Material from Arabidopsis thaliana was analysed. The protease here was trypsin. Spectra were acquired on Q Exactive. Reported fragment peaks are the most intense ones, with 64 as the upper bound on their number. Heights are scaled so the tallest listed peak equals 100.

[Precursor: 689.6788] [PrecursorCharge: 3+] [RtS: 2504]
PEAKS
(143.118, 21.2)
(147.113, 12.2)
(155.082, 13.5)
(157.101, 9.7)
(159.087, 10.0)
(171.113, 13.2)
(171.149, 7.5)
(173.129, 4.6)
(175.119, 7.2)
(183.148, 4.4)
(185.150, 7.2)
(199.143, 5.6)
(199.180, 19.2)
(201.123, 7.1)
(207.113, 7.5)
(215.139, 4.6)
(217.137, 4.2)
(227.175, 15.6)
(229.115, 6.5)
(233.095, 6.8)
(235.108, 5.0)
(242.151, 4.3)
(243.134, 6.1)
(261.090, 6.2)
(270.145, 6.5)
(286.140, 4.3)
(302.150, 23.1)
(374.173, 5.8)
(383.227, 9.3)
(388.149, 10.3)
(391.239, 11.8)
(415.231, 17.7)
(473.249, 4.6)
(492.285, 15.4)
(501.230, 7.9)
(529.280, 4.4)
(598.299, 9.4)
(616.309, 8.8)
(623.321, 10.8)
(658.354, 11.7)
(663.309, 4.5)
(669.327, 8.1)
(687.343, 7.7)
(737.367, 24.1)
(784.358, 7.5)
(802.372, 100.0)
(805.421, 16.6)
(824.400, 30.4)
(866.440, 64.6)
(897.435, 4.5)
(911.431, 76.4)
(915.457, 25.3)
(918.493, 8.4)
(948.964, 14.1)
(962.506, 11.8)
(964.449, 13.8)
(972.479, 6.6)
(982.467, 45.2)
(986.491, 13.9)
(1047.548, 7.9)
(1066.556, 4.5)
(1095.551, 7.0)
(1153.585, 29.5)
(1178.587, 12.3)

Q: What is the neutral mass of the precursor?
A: 2066.015 Da, obtained as 3 × (m/z − 1.00728).

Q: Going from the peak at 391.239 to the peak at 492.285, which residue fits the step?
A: The spacing comes out at 101.046. That corresponds to threonine (T), residue mass 101.048.

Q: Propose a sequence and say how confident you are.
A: AVPGFLGGSADLASSNMTMLK
Estimated probability: 99%

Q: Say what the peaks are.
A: 143.118 = a(2) | 147.113 = y(1) | 171.113 = b(2) | 302.150 = int. PGF | 391.239 = y(3) | 415.231 = int. PGFL | 492.285 = y(4) | 529.280 = int. PGFLGG | 623.321 = y(5) | 737.367 = y(6) | 824.400 = y(7) | 911.431 = y(8) | 948.964 = y(19) 2+ | 964.449 = y(9)-H2O | 972.479 = b(11) | 982.467 = y(9) | 1095.551 = y(10)